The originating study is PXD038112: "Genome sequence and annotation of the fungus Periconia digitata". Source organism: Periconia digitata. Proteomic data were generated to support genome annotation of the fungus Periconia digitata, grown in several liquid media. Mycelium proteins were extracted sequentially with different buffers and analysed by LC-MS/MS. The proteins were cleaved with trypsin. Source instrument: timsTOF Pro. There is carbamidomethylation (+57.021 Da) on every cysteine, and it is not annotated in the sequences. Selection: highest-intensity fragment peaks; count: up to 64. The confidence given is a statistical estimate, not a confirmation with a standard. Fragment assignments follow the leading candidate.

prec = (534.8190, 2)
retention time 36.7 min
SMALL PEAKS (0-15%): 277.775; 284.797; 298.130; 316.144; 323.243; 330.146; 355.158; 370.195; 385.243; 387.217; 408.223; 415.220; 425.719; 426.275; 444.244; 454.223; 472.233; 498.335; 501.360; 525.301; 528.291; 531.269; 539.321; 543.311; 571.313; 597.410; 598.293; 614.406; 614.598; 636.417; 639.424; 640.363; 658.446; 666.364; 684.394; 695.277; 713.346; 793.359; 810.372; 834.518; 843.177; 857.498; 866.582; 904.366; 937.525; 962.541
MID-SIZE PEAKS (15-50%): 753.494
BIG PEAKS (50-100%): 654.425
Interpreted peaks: 498.335 y4; 597.410 y5 +V; 654.425 y6 +G; 753.494 y7 +V; 866.582 y8 +L; 316.144 b3 +DSL; 415.220 b4 +V; 472.233 b5 +G; 571.313 b6 +V; 684.394 b7 +L; 454.223 b5-H2O; 444.244 a5; 543.311 a6
Call: DSLVGVLLPR (99%)
Modified residues: none | Formula: C48H85N13O14 | Matched intensity: 66% | Backbone bonds with an ion: 6 of 9 | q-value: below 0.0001 | Taxon: Periconia digitata | Observed mass: 1067.623 Da